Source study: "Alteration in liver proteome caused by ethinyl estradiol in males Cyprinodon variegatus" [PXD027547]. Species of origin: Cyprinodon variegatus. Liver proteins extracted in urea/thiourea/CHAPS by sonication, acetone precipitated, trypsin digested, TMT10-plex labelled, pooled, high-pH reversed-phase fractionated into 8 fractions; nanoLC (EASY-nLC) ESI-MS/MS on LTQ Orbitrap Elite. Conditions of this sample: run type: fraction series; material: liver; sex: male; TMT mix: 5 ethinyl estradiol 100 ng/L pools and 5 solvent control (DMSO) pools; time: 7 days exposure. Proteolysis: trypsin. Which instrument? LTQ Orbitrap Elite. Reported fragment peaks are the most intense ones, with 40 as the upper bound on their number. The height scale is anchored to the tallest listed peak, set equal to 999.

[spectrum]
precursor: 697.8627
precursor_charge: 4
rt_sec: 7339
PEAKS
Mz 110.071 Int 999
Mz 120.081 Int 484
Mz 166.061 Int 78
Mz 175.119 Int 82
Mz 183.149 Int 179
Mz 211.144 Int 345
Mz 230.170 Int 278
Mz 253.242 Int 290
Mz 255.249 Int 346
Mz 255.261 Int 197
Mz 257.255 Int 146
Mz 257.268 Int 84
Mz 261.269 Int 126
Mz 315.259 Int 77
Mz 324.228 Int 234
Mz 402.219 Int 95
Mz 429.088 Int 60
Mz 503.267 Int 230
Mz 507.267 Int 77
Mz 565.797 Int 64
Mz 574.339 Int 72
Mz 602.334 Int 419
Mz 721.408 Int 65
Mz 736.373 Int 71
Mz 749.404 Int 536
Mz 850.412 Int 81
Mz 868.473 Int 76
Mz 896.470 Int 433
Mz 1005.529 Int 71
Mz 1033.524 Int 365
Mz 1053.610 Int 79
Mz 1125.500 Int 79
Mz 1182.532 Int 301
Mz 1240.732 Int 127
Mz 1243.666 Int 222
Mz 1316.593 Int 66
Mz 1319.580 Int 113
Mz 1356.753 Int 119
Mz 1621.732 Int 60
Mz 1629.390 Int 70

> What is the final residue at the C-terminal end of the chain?
R, that is, arginine.

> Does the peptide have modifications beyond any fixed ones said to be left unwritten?
Modified: yes (a TMT 6/10/11-plex tag on the N-terminus).

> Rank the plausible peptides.
[+229.1629]-GDTVFFHPLLIHGSGMNQTQGFR
Chance of being right: 0.99
Also possible: -

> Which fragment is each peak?
y1 175.119, y4 507.267, y6 736.373, y7 850.412, y10 1125.500, y11 1182.532, y12 1319.580, b2 402.219, b3 503.267, b4 602.334, b5 749.404, b6 896.470, b7 1033.524, b8(2+) 565.797, b9 1243.666, b10 1356.753, a4 574.339, a5 721.408, a6 868.473, a7 1005.529, PL-CO internal 183.149, PL internal 211.144, PLL internal 324.228, imm(H) 110.071, imm(F) 120.081, whole tag 230.170

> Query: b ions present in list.
b2, b3, b4, b5, b6, b7, b8, b9 and b10.

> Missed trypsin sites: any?
None were missed.

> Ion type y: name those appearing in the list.
y1, y4, y6, y7, y10, y11 and y12.

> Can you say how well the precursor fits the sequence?
The error is +3.5 ppm, given a calculated m/z of 697.8602.